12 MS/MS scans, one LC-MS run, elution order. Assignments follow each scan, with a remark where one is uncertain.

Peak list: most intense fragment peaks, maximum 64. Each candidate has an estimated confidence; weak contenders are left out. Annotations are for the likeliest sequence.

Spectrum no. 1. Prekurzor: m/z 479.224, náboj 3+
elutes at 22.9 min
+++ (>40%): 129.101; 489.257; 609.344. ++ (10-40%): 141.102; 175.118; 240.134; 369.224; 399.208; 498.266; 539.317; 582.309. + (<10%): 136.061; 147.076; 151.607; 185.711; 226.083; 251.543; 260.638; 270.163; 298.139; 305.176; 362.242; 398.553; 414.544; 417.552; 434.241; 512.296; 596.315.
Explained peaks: y1 (175.118); y3 (399.208); y4 (512.296); y5 (609.344); y5²⁺ (305.176); y6²⁺ (369.224); y8²⁺ (498.266); y8-H2O²⁺ (489.257); y10-H3PO4²⁺ (582.309); a2 (147.076)
Top hit: SSS[+79.9663]VEEKPLSHR
Estimated confidence: fairly high
Also possible: S[+79.9663]SSVEEKPLSHR, very low

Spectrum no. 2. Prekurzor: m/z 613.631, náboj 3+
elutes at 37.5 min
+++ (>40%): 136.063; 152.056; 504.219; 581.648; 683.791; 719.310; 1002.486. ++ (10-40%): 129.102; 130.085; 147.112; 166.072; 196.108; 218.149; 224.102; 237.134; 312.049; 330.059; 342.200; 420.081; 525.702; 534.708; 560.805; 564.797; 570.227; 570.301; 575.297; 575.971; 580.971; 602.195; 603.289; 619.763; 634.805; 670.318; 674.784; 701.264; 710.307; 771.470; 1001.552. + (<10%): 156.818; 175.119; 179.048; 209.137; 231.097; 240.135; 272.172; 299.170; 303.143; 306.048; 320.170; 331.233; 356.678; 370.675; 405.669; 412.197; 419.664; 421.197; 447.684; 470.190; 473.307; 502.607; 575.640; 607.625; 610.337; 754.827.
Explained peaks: y1 (147.112); y2 (218.149); y3 (331.233); y5 (473.307); y8 (771.470); y10 (1001.552); b2 (320.170); b4 (602.195); b5 (701.264); b6²⁺ (419.664); b7²⁺ (470.190); b8²⁺ (534.708); b9²⁺ (570.227); b10²⁺ (619.763); b11²⁺ (683.791); b12²⁺ (719.310); b13²⁺ (754.827); y1-H2O (129.102); y1-NH3 (130.085); y11-H2O²⁺ (560.805); y12-H2O²⁺ (610.337); b2-NH3 (303.143); b4-H3PO4 (504.219); b5-H3PO4 (603.289); b6-H3PO4²⁺ (370.675); b7-H3PO4²⁺ (421.197); b8-H2O²⁺ (525.702); b11-H3PO4²⁺ (634.805); b11-H2O²⁺ (674.784); b12-H3PO4²⁺ (670.318); b12-H2O²⁺ (710.307); p-H3PO4³⁺ (580.971); p-H2O³⁺ (607.625); int(TE) (231.097); int(VH) (237.134); int(AVQ) (299.170)
Top hit: YRS[+79.9663]DVHTEAVQAALAK
Estimated confidence: high
Also possible: none

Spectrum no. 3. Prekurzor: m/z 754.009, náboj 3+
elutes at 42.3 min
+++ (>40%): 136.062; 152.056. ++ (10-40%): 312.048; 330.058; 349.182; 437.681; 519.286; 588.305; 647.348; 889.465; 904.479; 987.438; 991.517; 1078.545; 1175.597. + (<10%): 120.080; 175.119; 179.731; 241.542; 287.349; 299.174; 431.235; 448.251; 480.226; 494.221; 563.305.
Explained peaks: y1 (175.119); y3 (349.182); y4 (448.251); y5 (519.286); y6 (647.348); y9 (904.479); y10 (991.517); y11 (1078.545); y12 (1175.597); y12²⁺ (588.305); b5-H3PO4 (563.305); b8-H3PO4²⁺ (437.681); b9-H3PO4 (987.438); b9-H3PO4²⁺ (494.221)
Top hit: HRSS[+79.9663]IS[+79.9663]GSLPSSGSLQAVSSR
Estimated confidence: very low
Also possible: HRS[+79.9663]SIS[+79.9663]GSLPSSGSLQAVSSR, very low; HRS[+79.9663]SISGS[+79.9663]LPSSGSLQAVSSR, very low; HRSS[+79.9663]ISGS[+79.9663]LPSSGSLQAVSSR, very low

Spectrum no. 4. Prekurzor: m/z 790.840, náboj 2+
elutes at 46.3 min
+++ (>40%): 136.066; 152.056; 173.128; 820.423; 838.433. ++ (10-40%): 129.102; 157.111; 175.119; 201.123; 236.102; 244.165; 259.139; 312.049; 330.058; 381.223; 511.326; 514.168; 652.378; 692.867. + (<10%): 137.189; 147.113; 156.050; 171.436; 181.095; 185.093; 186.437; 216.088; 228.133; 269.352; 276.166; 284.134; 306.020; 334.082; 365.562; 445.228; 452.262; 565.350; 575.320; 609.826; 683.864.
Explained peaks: y1 (147.113); y3 (381.223); y4 (452.262); y5 (565.350); y6 (652.378); y8 (838.433); y11²⁺ (575.320); y1-H2O (129.102); y8-H2O (820.423); y12-H3PO4²⁺ (609.826); b3-H3PO4 (334.082)
Top hit: S[+79.9663]PS[+79.9663]PTLGESLAPHK
Estimated confidence: high
Also possible: none

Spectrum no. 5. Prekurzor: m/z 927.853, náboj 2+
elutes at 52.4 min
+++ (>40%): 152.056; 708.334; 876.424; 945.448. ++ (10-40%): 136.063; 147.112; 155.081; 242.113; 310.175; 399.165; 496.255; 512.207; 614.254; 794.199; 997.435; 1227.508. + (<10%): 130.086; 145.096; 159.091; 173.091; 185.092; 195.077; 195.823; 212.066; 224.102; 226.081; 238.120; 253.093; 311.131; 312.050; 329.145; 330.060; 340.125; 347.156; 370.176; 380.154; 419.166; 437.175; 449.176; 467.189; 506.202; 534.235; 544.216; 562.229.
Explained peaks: y1 (147.112); y2 (310.175); y3 (496.255); y5 (708.334); y7 (876.424); y10 (1227.508); y10²⁺ (614.254); b2 (173.091); b4 (347.156); y1-NH3 (130.086); y8-H3PO4 (945.448); b2-H2O (155.081); b3-H2O (242.113); b4-H2O (329.145); a2 (145.096); int(PS) (185.092); int(PDW) (399.165); int(PDWY) (562.229); Imm-W (159.091)
Top hit: ATSSS[+79.9663]NPSS[+79.9663]PAPDWYK
Estimated confidence: fairly high
Also possible: ATS[+79.9663]SSNPSS[+79.9663]PAPDWYK, very low

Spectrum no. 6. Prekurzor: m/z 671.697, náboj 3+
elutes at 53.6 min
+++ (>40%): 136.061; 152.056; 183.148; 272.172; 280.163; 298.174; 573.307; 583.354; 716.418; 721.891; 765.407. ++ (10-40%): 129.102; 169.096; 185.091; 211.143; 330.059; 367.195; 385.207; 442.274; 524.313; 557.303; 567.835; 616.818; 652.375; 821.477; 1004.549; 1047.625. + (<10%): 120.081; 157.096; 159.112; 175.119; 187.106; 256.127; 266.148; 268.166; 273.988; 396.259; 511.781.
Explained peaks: y1 (175.119); y2 (272.172); y5 (583.354); y10²⁺ (573.307); y11²⁺ (616.818); y13²⁺ (721.891); y14²⁺ (765.407); b2 (187.106); y6-H3PO4 (652.375); y10-H3PO4 (1047.625); y10-H3PO4²⁺ (524.313); y11-H3PO4²⁺ (567.835); y14-H3PO4²⁺ (716.418); y16-H3PO4²⁺ (821.477); b2-H2O (169.096); b3-H2O (256.127); b11-H2O (1004.549); a2 (159.112); int(SP-CO) (157.096); int(PL-CO) (183.148); int(SP) (185.091); int(PL) (211.143); int(PGI) (268.166); int(SPL-H2O) (280.163); int(SPL) (298.174); int(SSPL) (385.207); int(PGIK) (396.259)
Top hit: VSSPLSPLSPGIKS[+79.9663]PTIPR
Estimated confidence: high
Also possible: none

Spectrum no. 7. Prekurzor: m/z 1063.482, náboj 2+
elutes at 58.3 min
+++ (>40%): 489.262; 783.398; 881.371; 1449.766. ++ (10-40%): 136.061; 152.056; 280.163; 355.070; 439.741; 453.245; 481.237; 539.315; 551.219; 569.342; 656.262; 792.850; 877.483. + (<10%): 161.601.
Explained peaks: y5 (489.262); y6 (656.262); y8 (881.371); y8-H3PO4 (783.398); y14-H3PO4 (1449.766); b5-H3PO4 (481.237); int(PSIQL) (539.315)
Top hit: SNS[+79.9663]PLPSIQLQPQS[+79.9663]PSASK
Estimated confidence: low
Also possible: S[+79.9663]NSPLPSIQLQPQS[+79.9663]PSASK, very low

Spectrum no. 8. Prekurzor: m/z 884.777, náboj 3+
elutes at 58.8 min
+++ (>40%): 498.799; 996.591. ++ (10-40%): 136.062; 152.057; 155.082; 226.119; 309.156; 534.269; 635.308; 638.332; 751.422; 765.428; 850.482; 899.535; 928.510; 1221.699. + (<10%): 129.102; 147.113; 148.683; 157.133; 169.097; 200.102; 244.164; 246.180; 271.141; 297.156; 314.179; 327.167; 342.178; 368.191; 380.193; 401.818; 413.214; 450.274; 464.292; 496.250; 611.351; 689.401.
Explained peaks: y1 (147.113); y2 (246.180); y7 (689.401); y9 (899.535); y9²⁺ (450.274); y10 (996.591); y10²⁺ (498.799); y13 (1221.699); y13²⁺ (611.351); b3 (200.102); b4 (271.141); b5 (342.178); b6 (413.214); y1-H2O (129.102); y17-H3PO4²⁺ (765.428); y21-H3PO4²⁺ (928.510); b7-H2O (496.250); int(PG) (155.082); int(AP) (169.097); int(QP) (226.119); int(APAG) (297.156); int(PGTA) (327.167)
Top hit: GAAAAATGQPGTAPAGT[+79.9663]PGAPPLAGMAIVK
Estimated confidence: fairly high
Also possible: none

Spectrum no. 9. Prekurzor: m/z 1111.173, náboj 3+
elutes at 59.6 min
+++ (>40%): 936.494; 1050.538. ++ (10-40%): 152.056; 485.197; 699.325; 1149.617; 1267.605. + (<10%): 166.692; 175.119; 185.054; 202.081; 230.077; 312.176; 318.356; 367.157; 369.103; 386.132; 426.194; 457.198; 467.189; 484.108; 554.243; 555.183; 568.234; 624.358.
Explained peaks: y1 (175.119); y2 (312.176); y6 (624.358); y9 (936.494); y10 (1050.538); y11 (1149.617); b2 (202.081); b4 (484.108); b2-NH3 (185.054); b4-H3PO4 (386.132); b5-H3PO4 (485.197); b7-H3PO4 (699.325)
Top hit: SNS[+79.9663]DVTISDIDAEDVLDQNAVNPNTGAALHR
Estimated confidence: medium
Also possible: SNSDVTIS[+79.9663]DIDAEDVLDQNAVNPNTGAALHR, very low; S[+79.9663]NSDVTISDIDAEDVLDQNAVNPNTGAALHR, very low

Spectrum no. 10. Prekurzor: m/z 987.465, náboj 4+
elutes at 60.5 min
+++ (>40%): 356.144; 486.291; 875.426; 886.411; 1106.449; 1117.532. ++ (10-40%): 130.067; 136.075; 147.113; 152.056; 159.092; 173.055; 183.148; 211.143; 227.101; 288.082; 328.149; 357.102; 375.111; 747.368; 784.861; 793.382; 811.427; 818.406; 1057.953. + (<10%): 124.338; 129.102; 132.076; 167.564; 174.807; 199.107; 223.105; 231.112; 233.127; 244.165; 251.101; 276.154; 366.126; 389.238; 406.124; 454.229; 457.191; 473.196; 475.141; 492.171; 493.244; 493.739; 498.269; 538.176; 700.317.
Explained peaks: y1 (147.113); y2 (276.154); y3 (389.238); y4 (486.291); y6 (747.368); y7 (818.406); y8 (875.426); y10 (1117.532); y14²⁺ (793.382); b5 (473.196); b7 (700.317); y1-H2O (129.102); y2-NH3²⁺ (130.067); y8-CH4SO (811.427); y9-H2O²⁺ (493.244); y14-NH3²⁺ (784.861); int(PL-CO) (183.148); int(TP) (199.107); int(PL) (211.143); int(PE) (227.101); int(PET) (328.149); int(PEE) (356.144); int(NPLE) (454.229); int(TPEE) (457.191); int(PLWT) (498.269); Imm-W (159.092)
Top hit: SAGQENLETLKS[+79.9663]PETQAPLWTPEEINQGAM[+15.9949]NPLEK
Estimated confidence: low
Also possible: SAGQENLETLKSPETQAPLWT[+79.9663]PEEINQGAM[+15.9949]NPLEK, very low; SAGQENLET[+79.9663]LKSPETQAPLWTPEEINQGAM[+15.9949]NPLEK, very low; SAGQENLETLKSPET[+79.9663]QAPLWTPEEINQGAM[+15.9949]NPLEK, very low

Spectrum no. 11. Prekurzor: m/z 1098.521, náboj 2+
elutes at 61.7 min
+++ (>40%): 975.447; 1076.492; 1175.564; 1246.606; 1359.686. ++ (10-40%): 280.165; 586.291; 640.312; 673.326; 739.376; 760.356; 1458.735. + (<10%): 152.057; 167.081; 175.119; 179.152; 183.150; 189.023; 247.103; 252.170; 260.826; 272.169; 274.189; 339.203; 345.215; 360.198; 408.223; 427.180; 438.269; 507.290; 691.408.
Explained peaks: y1 (175.119); y3 (360.198); y5 (586.291); y6 (673.326); y7 (760.356); y10 (975.447); y11 (1076.492); y12 (1175.564); y13 (1246.606); y14 (1359.686); b6-H3PO4 (640.312); b7-H3PO4 (739.376); int(PIQ) (339.203); int(PIQV) (438.269)
Top hit: TMS[+79.9663]PIQVLAVTGSASSPEQGR
Estimated confidence: medium
Also possible: T[+79.9663]MSPIQVLAVTGSASSPEQGR, very low

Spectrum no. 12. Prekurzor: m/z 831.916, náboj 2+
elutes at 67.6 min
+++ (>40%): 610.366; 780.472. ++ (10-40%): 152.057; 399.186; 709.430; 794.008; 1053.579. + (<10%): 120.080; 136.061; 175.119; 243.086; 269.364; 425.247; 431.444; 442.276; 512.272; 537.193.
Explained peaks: y1 (175.119); y4 (442.276); y6 (610.366); y7 (709.430); y8 (780.472); y10 (1053.579); y4-NH3 (425.247); b4-H3PO4 (399.186); b5-H3PO4 (512.272)
Top hit: S[+79.9663]LSELC[+57.0215]LAVPAPGIR
Estimated confidence: low
Also possible: SLS[+79.9663]ELC[+57.0215]LAVPAPGIR, low

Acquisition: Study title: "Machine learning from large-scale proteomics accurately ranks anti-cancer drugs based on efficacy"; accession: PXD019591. The sample was obtained from Homo sapiens. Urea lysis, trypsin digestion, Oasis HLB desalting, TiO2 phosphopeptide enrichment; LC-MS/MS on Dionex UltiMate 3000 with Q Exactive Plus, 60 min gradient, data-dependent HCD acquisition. Recorded for this sample: material: cancer cell line. Enzyme used for proteolysis: trypsin. These spectra were measured on Q Exactive Plus.